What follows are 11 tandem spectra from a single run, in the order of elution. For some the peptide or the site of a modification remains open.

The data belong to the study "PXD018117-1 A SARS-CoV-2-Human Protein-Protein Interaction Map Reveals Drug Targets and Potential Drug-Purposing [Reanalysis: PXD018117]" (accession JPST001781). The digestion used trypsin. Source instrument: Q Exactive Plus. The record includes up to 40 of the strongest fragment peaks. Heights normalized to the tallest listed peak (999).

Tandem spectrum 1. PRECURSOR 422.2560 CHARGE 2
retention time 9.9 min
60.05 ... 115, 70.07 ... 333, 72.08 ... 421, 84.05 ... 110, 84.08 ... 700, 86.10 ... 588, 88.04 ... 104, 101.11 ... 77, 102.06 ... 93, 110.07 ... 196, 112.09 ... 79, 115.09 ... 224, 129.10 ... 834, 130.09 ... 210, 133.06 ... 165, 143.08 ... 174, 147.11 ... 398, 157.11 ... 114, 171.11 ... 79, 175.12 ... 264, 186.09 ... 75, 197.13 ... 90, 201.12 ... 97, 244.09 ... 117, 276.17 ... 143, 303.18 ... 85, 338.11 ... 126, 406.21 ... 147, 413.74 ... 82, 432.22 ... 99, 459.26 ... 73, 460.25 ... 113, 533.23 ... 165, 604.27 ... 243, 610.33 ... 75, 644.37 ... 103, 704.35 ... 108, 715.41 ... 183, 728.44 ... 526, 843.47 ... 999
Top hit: KAVEQIR
Reliability: 0.45
Also possible: KIGLEAGR [0.10]; something else [0.45]
The evidence is split between these peptides.
Ion assignments, assuming the first: 72.08 = V immonium; 84.05 = E-H2O immonium; 84.08 = K-NH3 immonium; 86.10 = L/I immonium; 101.11 = a1; 102.06 = E immonium; 112.09 = R-NH3 immonium; 157.11 = y1-H2O; 175.12 = y1; 413.74 = precursor-NH3++; 644.37 = y5; 715.41 = y6

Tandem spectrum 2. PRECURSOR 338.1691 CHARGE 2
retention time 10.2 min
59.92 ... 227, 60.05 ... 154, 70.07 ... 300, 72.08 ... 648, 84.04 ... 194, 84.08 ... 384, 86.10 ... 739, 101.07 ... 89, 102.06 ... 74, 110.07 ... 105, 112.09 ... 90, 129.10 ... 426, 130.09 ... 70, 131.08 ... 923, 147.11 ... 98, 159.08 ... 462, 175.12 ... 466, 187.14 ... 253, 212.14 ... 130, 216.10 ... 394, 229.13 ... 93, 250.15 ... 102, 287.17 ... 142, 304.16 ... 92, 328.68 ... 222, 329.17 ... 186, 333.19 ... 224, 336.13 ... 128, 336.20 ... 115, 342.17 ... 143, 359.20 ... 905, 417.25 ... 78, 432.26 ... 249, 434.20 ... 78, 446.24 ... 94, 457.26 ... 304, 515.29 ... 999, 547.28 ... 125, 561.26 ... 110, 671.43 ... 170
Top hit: unidentified

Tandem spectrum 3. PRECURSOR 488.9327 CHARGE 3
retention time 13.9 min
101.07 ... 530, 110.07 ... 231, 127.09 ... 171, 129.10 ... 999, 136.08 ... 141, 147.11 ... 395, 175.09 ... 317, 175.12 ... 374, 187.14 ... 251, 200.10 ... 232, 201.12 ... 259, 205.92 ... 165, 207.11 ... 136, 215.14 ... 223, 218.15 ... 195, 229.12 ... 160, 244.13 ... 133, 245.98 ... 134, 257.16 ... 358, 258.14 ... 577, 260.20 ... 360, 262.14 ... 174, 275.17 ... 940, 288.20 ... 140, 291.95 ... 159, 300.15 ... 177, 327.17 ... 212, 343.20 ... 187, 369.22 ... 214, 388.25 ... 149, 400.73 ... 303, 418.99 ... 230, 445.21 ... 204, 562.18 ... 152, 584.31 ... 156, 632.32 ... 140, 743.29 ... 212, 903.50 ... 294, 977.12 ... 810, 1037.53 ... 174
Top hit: VEAKPEVQSQPPR
Reliability: 0.60
Also possible: AGAAALHIEDQIGAK [0.20]; something else [0.20]
The evidence is split between these peptides.
Ion assignments, assuming the first: 101.07 = Q immonium; 175.12 = y1; 201.12 = a2; 229.12 = b2; 300.15 = b3; 369.22 = y3; 584.31 = y5; 1037.53 = y9

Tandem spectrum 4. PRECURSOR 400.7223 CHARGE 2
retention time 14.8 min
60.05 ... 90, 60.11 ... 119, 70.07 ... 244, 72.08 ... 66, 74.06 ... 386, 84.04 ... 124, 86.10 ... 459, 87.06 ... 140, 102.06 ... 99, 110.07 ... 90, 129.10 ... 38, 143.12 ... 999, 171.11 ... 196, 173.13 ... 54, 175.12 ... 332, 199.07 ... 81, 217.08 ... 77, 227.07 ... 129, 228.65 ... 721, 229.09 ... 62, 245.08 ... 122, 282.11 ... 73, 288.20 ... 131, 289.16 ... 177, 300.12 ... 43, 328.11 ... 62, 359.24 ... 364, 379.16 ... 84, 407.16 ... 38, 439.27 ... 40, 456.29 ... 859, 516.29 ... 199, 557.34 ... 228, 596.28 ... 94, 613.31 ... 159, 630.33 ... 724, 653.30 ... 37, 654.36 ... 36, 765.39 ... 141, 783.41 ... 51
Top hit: GLNNLNR
Reliability: 0.50
Also possible: something else [0.50]
Ion assignments: 86.10 = L/I immonium; 87.06 = N immonium; 143.12 = a2; 171.11 = b2; 175.12 = y1; 289.16 = y2; 516.29 = y4; 613.31 = y5-NH3; 630.33 = y5

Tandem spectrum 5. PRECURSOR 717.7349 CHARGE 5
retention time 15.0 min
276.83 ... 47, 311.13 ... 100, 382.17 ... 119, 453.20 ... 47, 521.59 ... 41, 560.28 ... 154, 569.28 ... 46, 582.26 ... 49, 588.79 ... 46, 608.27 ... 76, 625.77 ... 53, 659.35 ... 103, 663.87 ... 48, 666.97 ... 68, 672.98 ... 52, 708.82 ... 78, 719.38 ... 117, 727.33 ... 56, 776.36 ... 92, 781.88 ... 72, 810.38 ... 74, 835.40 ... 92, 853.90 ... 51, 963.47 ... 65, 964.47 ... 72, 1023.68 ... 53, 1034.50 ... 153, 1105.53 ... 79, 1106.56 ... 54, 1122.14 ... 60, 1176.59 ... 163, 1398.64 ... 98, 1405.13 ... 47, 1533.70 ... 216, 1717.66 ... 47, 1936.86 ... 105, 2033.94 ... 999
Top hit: LSGSGTHSHGNQSTTVPGSSSGPLQNHQHVDSSSGR
Reliability: 0.60
Also possible: something else [0.40]
Ion assignments: 569.28 = b18+++; 582.26 = b12++; 608.27 = y6; 625.77 = b13++; 727.33 = b8; 776.36 = b16++; 1533.70 = b16-H2O; 1936.86 = y19; 2033.94 = y20

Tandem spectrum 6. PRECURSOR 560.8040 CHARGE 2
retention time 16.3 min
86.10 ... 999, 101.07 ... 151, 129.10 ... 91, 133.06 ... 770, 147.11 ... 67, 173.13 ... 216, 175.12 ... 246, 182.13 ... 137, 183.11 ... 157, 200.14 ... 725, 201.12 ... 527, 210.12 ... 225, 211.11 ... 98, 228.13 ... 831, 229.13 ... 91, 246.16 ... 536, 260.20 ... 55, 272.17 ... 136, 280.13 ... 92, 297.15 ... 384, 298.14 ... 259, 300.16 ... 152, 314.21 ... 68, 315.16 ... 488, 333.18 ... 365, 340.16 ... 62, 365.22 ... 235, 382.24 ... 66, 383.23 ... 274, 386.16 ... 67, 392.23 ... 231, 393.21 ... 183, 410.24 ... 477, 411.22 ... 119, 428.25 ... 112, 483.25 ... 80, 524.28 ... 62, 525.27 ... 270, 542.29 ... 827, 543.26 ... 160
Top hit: no reliable match

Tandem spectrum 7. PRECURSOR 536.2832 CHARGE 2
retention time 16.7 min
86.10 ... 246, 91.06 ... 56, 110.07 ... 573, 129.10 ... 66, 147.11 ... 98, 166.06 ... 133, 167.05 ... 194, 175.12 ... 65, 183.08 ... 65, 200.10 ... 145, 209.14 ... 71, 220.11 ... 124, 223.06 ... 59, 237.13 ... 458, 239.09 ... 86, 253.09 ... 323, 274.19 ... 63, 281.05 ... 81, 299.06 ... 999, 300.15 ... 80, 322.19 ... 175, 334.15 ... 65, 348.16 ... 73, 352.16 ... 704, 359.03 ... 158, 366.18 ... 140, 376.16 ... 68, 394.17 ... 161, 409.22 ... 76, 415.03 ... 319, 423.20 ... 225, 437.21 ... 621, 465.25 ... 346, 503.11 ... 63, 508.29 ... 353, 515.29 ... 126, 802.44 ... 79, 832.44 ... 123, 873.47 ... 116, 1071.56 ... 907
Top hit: no confident match

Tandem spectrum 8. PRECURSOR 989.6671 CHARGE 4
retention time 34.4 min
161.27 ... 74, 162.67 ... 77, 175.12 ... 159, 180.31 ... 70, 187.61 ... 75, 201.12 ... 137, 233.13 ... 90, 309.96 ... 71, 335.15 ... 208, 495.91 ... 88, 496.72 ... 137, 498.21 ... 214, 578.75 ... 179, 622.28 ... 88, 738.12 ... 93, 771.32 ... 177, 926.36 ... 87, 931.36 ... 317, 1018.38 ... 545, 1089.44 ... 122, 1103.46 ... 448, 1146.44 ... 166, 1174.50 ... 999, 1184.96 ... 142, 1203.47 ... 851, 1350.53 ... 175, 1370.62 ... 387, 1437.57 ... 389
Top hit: M(+15.99)LC(+57.02)THTGTGQAITVTPEANM(+15.99)DQESFGGASC(+57.02)C(+57.02)LYC(+57.02)R
Reliability: 0.85
Also possible: something else [0.15]
Mass error: -0.4 ppm
Bonds covered: 13 of 34
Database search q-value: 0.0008
Residues whose order the peaks leave open: M1-Q10, I12-E23, C31-L32
Ion assignments: 175.12 = y1; 201.12 = int. TV; 233.13 = a2; 335.15 = y2; 498.21 = y3; 578.75 = b11-H2O++; 771.32 = y5; 931.36 = y6; 1018.38 = y7; 1089.44 = y8; 1103.46 = b10; 1146.44 = y9; 1174.50 = b11; 1203.47 = y10; 1350.53 = y11; 1370.62 = b13-H2O; 1437.57 = y12

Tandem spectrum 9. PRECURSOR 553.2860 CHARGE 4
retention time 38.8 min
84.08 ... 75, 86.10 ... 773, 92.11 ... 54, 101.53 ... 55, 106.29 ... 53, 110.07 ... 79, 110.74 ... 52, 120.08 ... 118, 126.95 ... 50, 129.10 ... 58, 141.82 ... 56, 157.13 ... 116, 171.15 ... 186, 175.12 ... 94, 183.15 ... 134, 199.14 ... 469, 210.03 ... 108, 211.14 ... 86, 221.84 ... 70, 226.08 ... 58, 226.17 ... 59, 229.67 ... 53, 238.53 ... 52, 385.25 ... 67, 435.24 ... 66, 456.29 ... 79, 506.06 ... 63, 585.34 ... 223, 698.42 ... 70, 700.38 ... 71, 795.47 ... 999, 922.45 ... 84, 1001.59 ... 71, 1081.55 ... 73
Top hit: unassigned

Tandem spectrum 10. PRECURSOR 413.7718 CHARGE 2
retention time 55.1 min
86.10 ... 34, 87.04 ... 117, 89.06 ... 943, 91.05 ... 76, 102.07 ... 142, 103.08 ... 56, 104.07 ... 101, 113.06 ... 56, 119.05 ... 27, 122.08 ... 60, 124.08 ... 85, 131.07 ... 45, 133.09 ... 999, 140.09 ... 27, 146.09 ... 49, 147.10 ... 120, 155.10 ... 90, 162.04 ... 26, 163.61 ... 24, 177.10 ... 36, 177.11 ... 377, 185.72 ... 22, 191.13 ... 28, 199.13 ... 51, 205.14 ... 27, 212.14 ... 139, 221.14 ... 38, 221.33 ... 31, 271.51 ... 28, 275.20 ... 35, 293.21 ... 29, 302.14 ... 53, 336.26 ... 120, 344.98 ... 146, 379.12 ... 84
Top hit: no confident match

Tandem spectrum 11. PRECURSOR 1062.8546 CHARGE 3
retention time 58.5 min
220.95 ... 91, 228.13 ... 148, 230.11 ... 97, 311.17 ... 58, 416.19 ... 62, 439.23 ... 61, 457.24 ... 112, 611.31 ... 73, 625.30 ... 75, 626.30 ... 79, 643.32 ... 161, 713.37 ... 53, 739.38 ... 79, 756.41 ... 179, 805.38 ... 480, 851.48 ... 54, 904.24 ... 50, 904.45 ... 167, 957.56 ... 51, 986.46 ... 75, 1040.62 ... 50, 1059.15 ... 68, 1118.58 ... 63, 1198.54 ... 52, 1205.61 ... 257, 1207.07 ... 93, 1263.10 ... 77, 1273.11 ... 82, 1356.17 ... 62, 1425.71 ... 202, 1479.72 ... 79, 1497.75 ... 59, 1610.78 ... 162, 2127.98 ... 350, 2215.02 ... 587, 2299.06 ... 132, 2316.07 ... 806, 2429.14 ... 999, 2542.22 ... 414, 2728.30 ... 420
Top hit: unidentified